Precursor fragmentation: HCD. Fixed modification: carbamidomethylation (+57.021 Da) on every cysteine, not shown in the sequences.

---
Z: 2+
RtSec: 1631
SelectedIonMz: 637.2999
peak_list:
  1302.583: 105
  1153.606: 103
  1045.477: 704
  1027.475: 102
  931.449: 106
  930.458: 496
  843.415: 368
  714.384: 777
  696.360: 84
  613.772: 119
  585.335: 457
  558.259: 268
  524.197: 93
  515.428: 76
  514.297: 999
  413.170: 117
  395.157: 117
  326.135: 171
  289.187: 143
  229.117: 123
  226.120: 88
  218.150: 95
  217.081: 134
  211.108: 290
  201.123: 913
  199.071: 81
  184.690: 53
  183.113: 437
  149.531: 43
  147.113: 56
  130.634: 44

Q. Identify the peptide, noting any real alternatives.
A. EVDSEEAPQAAK [99%]

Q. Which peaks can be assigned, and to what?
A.
147.113: y1
199.071: internal-SE-H2O
201.123: a2
211.108: b2-H2O
217.081: internal-SE
218.150: y2
226.120: internal-PQ
229.117: b2
289.187: y3
326.135: b3-H2O
413.170: b4-H2O
514.297: y5
585.335: y6
696.360: y7-H2O
714.384: y7
843.415: y8
930.458: y9
1027.475: y10-H2O
1045.477: y10